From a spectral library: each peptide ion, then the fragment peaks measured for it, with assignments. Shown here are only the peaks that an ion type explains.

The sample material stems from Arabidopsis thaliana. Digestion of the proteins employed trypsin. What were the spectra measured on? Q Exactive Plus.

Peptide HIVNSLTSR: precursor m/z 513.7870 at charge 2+
889.513 ... 0.315 y8
776.425 ... 0.988 y7
677.359 ... 0.211 y6
332.207 ... 0.118 b3-H2O
251.150 ... 0.505 b2
223.155 ... 0.906 a2
215.138 ... 0.096 int. LT
201.123 ... 0.153 int. SL
187.144 ... 0.199 int. LT-CO
175.119 ... 0.429 y1
110.072 ... 1.000 imm H
86.097 ... 0.463 imm L/I
74.061 ... 0.112 imm T
72.081 ... 0.452 imm V
Estimated probability: 99%

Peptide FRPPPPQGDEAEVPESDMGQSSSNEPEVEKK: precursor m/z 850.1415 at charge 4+
1549.716 ... 0.053 y14
1420.683 ... 0.162 b13
1418.680 ... 0.103 y13
1321.619 ... 0.201 b12
1233.602 ... 0.129 y11
1146.565 ... 0.070 y10
1121.546 ... 0.076 b10
1103.499 ... 0.057 y20++
1038.977 ... 0.127 y19++
992.494 ... 0.097 b9
989.439 ... 1.000 y18++
980.933 ... 0.123 y18-NH3++
980.432 ... 0.067 y18-H2O++
876.391 ... 0.115 y16++
820.449 ... 0.124 b7
729.414 ... 0.242 y6
710.846 ... 0.187 b13++
661.313 ... 0.221 b12++
659.961 ... 0.060 y18+++
596.791 ... 0.185 b11++
595.336 ... 0.053 b5
561.274 ... 0.136 b10++
496.751 ... 0.055 b9++
429.161 ... 0.116 int. PESD
404.250 ... 0.069 y3
304.176 ... 0.328 b2
298.171 ... 0.100 b5++
287.150 ... 0.291 b2-NH3
275.207 ... 0.091 y2
249.645 ... 0.093 b4++
Estimated probability: 99%

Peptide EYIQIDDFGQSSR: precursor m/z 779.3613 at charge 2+
1265.597 ... 0.141 y11
1152.526 ... 0.645 y10
1135.501 ... 0.398 y10-NH3
1024.467 ... 0.872 b8
911.382 ... 1.000 y8
796.358 ... 0.395 y7
681.332 ... 0.433 y6
567.759 ... 0.168 y10-H2O++
534.263 ... 0.381 b4
406.198 ... 0.182 b3
388.187 ... 0.212 b3-H2O
293.113 ... 0.906 b2
275.101 ... 0.165 b2-H2O
265.118 ... 0.784 a2
242.150 ... 0.450 int. IQ
214.155 ... 0.138 int. IQ-CO
175.119 ... 0.427 y1
136.076 ... 0.362 imm Y
120.081 ... 0.252 imm F
Estimated probability: 99%

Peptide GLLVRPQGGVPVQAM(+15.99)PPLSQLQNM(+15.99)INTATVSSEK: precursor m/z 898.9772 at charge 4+
1519.837 ... 0.278 b15
1455.847 ... 0.084 b15-CH4SO
1372.814 ... 0.115 b14
1310.621 ... 0.156 y12
1301.768 ... 0.118 b13
1196.586 ... 0.093 y11
1173.719 ... 0.283 b12
1145.716 ... 0.084 a12
1049.544 ... 0.297 y10
1037.530 ... 0.382 y19++
1029.016 ... 0.100 y19-NH3++
1006.026 ... 0.199 y19-CH4SO++ isotope
1005.531 ... 0.118 y19-CH4SO++
977.589 ... 1.000 b10
949.595 ... 0.239 a10
936.463 ... 0.468 y9
878.509 ... 0.128 b9
822.418 ... 0.165 y8
760.422 ... 0.088 b15++
721.372 ... 0.151 y7
686.907 ... 0.227 b14++
650.336 ... 0.162 y6
636.371 ... 0.087 int. PPLSQL
549.287 ... 0.098 y5
543.259 ... 0.160 int. PVQAM(+15.99)
523.286 ... 0.088 int. PPLSQ
450.219 ... 0.277 y4
396.224 ... 0.118 int. PVQA
363.187 ... 0.136 y3
347.137 ... 0.088 int. QAM(+15.99)
325.186 ... 0.219 int. PVQ
308.196 ... 0.082 int. PPL
284.196 ... 0.072 b3
262.085 ... 0.065 int. NM(+15.99)
Estimated probability: 99%

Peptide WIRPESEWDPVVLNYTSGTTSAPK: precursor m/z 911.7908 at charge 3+
1494.745 ... 0.183 b12
1395.674 ... 0.365 b11
1338.695 ... 0.180 y13
1239.620 ... 0.288 y12
1199.552 ... 1.000 b9
1182.527 ... 0.126 b9-NH3
1126.546 ... 0.543 y11
1109.513 ... 0.160 y11-NH3
1084.516 ... 0.154 b8
1012.491 ... 0.426 y10
849.425 ... 0.498 y9
748.384 ... 0.325 y8
698.844 ... 0.128 b11++ isotope
698.344 ... 0.118 b11++
661.348 ... 0.126 y7
648.805 ... 0.282 b10++
600.782 ... 0.164 b9++ isotope
600.285 ... 0.130 b9++
456.274 ... 0.113 b3
296.196 ... 0.149 int. PVV
244.165 ... 0.263 y2
197.128 ... 0.253 int. PV
Estimated probability: 99%